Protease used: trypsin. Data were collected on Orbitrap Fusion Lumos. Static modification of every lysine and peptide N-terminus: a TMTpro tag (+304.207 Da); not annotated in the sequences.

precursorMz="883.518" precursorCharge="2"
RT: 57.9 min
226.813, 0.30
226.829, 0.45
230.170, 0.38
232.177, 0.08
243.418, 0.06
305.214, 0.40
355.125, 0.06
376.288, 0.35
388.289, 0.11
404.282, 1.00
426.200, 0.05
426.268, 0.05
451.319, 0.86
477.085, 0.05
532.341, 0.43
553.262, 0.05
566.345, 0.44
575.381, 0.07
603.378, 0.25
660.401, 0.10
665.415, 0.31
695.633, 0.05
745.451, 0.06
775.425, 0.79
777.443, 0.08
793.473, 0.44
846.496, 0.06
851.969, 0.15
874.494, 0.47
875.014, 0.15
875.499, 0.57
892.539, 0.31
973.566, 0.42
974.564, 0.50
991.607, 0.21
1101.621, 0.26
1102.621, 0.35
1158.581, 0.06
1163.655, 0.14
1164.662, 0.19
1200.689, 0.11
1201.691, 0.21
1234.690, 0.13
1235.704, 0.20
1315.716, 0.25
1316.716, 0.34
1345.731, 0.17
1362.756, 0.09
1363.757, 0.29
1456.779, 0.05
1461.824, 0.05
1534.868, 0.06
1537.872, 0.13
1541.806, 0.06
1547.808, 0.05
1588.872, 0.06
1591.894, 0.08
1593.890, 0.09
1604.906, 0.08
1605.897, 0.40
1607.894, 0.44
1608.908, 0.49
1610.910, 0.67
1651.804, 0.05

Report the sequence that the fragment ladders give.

The precursor appears at m/z 883.518 with charge 2+; its neutral mass is 1765.021 Da.

From the C-terminus, the y series, with water plus one proton (19.018) as its origin:
y1 451.319: +432.301 = K(+304.21)
y2 566.345: +115.026 = D
y3 665.415: +99.070 = V
y4 793.473: +128.058 = Q
y5 892.539: +99.066 = V
y6 991.607: +99.068 = V
y8 1163.655: +172.048 = a gap consistent with D + G
y9 1234.690: +71.035 = A
y10 1362.756: +128.066 = Q
Subtracting the last y ion from MH+: 403.27 = V with the terminal +304.21

In the b series, reading runs from the N-terminus and begins at a proton (1.007):
b1 404.282: +403.275 = V with the terminal +304.21
b2 532.341: +128.059 = Q
b3 603.378: +71.037 = A
b4 660.401: +57.023 = G
b5 775.425: +115.024 = D
b6 874.494: +99.069 = V
b7 973.566: +99.072 = V
b8 1101.621: +128.055 = Q
b9 1200.689: +99.068 = V
b10 1315.716: +115.027 = D
End of the b ladder to MH+ - H2O: 432.30 = K(+304.21)

The peptide assignment is VQAGDVVQVDK, for which the calculated mass is 1765.023 Da.

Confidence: secure
Peaks accounted for: {"whole tag": 305.214, "a1": 376.288, "b1": 404.282, "internal-VVQV": 426.268, "y1": 451.319, "b2": 532.341, "y2": 566.345, "a3": 575.381, "b3": 603.378, "b4": 660.401, "y3": 665.415, "b5": 775.425, "y4": 793.473, "a6": 846.496, "b6": 874.494, "y5": 892.539, "b7": 973.566, "b7 iso1": 974.564, "y6": 991.607, "b8": 1101.621, "b8 iso1": 1102.621, "y8": 1163.655, "y8 iso1": 1164.662, "b9": 1200.689, "y9": 1234.690, "b10": 1315.716, "b10 iso1": 1316.716, "y10-NH3": 1345.731, "y10": 1362.756}